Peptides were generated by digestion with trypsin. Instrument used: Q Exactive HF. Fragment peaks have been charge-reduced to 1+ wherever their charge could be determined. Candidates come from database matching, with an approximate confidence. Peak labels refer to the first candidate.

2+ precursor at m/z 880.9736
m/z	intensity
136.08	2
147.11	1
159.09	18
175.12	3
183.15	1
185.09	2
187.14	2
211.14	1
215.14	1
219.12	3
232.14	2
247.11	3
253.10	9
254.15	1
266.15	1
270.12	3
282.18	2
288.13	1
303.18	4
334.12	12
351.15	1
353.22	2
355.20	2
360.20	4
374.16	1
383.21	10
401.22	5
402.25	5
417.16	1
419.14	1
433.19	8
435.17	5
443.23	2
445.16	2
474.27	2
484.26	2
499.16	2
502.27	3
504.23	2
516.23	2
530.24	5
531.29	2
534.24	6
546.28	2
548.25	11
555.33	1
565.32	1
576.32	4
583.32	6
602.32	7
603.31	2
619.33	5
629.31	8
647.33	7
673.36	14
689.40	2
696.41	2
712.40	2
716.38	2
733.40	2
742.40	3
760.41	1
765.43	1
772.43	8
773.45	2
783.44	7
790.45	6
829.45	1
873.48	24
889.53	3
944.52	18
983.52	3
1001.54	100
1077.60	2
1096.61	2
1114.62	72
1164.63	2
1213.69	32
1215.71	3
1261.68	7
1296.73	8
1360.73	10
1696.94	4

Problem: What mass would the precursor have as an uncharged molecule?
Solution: The neutral mass is 1759.933 Da, from (m/z − 1.00728) × 2.

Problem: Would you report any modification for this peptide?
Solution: Yes. Present: oxidation on M4.

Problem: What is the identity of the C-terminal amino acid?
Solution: Residue: arginine (R).

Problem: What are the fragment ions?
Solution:
159.09 → immonium W
175.12 → y1
187.14 → a2
215.14 → b2
219.12 → M[+15.9949]V-28 internal
232.14 → y2
247.11 → M[+15.9949]V internal
270.12 → TW-18 internal
288.13 → TW internal
303.18 → y3
334.12 → WM[+15.9949] internal
360.20 → M[+15.9949]VL internal
383.21 → b3-18
401.22 → b3
402.25 → y4
417.16 → TWM[+15.9949]-18 internal
433.19 → WM[+15.9949]V internal
435.17 → TWM[+15.9949] internal
484.26 → b4-64
530.24 → b4-18
531.29 → y5
534.24 → TWM[+15.9949]V internal
546.28 → WM[+15.9949]VL internal
548.25 → b4
583.32 → b5-64
602.32 → y6
619.33 → a5
629.31 → b5-18
647.33 → b5
673.36 → y7
696.41 → b6-64
742.40 → b6-18
760.41 → b6
772.43 → y8
873.48 → y9
944.52 → y10
983.52 → y11-18
1001.54 → y11
1096.61 → y12-18
1114.62 → y12
1213.69 → y13
1296.73 → y14-64
1360.73 → y14

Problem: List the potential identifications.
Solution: LTWM[+15.9949]VLGATVAAEVAGR [99%]

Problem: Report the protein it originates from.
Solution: Reticulon-like protein (SMACR_00989, A0A8S8ZN34), residues 130 to 146.

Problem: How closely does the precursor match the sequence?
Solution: The calculated value is m/z 880.9718, and the resulting error is +2.0 ppm.

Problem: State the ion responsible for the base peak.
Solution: The ion y11 gives the peak at m/z 1001.54; it corresponds to the last 11 residues (GATVAAEVAGR), charge 1+.